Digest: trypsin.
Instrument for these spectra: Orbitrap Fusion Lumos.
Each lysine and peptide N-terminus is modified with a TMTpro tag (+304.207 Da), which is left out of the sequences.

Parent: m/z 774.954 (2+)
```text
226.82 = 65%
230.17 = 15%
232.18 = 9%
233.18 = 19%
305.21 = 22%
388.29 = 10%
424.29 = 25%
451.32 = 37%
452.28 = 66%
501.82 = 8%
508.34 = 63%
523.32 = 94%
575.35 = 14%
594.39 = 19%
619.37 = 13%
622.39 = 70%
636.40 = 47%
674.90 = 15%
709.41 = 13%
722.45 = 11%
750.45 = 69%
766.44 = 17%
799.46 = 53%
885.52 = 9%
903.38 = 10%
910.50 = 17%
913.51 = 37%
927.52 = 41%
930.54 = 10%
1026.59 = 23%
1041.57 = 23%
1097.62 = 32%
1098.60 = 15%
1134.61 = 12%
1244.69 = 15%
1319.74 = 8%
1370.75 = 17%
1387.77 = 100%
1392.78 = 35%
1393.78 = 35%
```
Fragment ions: [(451.32, "y(1) +K"), (508.34, "y(2) +G"), (636.40, "y(3) +Q"), (799.46, "y(4) +Y"), (927.52, "y(5) +Q"), (1026.59, "y(6) +V"), (1097.62, "y(7) +A"), (452.28, "b(1) +F"), (523.32, "b(2) +A"), (622.39, "b(3) +V"), (750.45, "b(4) +Q"), (913.51, "b(5) +Y"), (1041.57, "b(6) +Q"), (619.37, "y(3)-17"), (910.50, "y(5)-17"), (424.29, "a(1)"), (594.39, "a(3)"), (722.45, "a(4)"), (885.52, "a(5)"), (766.44, "prec-17^2"), (305.21, "cleaved tag")]
Shortlist:
#1 FAVQYQGK, probability 99%
Mods: only the fixed ones
Elemental formula: C60[13C]14H115N13[15N]4O18
Theoretical neutral mass: 1547.8957 Da
Share of listed intensity explained: 65%
Bond coverage: 7 of 7
Precursor neutral mass: 1547.893 Da
Order not fixed by the main ion series: none